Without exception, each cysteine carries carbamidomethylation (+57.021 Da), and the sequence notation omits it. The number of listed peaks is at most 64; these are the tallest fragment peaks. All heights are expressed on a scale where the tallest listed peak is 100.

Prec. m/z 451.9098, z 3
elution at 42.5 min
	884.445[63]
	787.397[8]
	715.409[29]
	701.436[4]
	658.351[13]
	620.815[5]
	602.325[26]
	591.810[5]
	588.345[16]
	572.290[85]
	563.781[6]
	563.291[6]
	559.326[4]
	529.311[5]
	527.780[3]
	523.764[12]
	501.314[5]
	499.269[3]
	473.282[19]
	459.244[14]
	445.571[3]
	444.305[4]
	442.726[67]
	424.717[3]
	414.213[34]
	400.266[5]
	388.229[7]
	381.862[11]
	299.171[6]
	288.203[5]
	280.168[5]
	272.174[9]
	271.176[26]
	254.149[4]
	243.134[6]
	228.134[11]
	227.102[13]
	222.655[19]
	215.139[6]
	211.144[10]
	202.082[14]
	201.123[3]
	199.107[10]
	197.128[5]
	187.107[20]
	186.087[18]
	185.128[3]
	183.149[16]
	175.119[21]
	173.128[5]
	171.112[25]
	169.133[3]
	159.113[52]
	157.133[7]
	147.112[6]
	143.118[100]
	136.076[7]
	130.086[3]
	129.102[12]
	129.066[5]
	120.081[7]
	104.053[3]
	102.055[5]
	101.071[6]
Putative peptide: LPPEATADDLRR
Probability correct: 99%
Alternatives: -
Modified residues: none; Calculated mass: 1352.7048 Da; Mass error: +2.0 ppm; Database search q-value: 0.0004; Species: Marchantia polymorpha
Interpreted peaks: y(10)++ (572.290), y(11)+++ (414.213), y(1)+ (175.119), y(3)++ (222.655), a(2)+ (183.149), y(8)++ (459.244), y(9)++ (523.764), y(10)+++ (381.862), b(2)+ (211.144), y(10)-NH3++ (563.781), y(10)-H2O++ (563.291), imm(E) (102.055), y(11)++ (620.815), y(4)++ (280.168), y(3)+ (444.305), y(4)+ (559.326)

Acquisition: The specimen is from Marchantia polymorpha. Experimental condition: run type: fraction series; material: thallus with rhizoids; pooled conditions: Tak-1, Tak-2, Mpfer-1, Mpmri-1; extract: strong cation exchange fractionation; fraction: SCX fraction 7. enzyme=trypsin. Acquired on Q Exactive Plus with HCD.